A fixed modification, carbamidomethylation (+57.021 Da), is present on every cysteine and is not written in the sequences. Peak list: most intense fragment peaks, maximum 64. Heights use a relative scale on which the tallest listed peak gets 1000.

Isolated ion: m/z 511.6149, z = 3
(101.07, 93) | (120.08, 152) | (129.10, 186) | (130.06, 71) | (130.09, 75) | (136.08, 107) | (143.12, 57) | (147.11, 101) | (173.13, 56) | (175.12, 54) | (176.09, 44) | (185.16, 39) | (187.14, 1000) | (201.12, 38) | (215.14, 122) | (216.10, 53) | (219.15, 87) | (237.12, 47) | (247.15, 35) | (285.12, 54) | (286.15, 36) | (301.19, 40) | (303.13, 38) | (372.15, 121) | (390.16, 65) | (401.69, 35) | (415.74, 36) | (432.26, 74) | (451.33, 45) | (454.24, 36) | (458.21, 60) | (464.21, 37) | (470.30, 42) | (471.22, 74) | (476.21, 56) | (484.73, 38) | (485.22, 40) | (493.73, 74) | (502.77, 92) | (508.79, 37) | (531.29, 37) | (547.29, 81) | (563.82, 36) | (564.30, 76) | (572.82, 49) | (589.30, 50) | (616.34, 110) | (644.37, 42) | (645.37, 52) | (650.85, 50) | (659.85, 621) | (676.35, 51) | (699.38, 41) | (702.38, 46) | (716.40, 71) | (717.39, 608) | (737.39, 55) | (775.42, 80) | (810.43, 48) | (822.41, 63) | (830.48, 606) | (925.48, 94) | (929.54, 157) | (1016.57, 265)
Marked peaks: y1 +K 147.11 | y3 +RE 432.26 | y4 +D 547.29 | y6 +GL 717.39 | y7 +L 830.48 | y7(2+) 415.74 | y8 +V 929.54 | y9 +S 1016.57 | y9(2+) 508.79 | y10(2+) +Q 572.82 | y11(2+) +S 616.34 | y12(2+) +S 659.85 | y13(2+) +L 716.40 | b2 +TL 215.14 | y1-H2O 129.10 | y1-NH3 130.09 | y6-H2O 699.38 | y10-H2O(2+) 563.82 | y10-NH3(2+) 564.30 | y12-H2O(2+) 650.85 | a2 187.14 | int. LS-CO 173.13 | int. LS 201.12 | int. SQ 216.10 | int. SSQ-H2O 285.12 | int. RE 286.15 | int. SSQ 303.13 | int. SSQS 390.16 | imm Q 101.07
Matches: {"TLSSQSVLGLDREK": "99%"}
Modifications: none
Formula: C64H113N19O24
Theoretical neutral mass: 1531.8206 Da
Backbone bonds with an ion: 11 of 13
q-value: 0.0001
Organism: Pisum sativum
Observed mass: 1531.823 Da
Residues whose order the peaks leave open: G9-L10, R12-E13

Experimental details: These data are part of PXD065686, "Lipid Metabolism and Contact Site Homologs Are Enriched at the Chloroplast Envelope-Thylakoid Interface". The specimen is from Lathyrus oleraceus. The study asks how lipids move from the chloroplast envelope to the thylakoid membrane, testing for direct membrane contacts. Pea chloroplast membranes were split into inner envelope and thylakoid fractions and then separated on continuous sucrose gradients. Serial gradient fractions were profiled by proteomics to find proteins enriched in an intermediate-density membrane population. Recorded for this sample: material: chloroplast membrane fraction; extract: sucrose gradient membrane fraction, in-gel tryptic digest. Peptides were generated by digestion with trypsin. Analysis was carried out on Orbitrap Eclipse.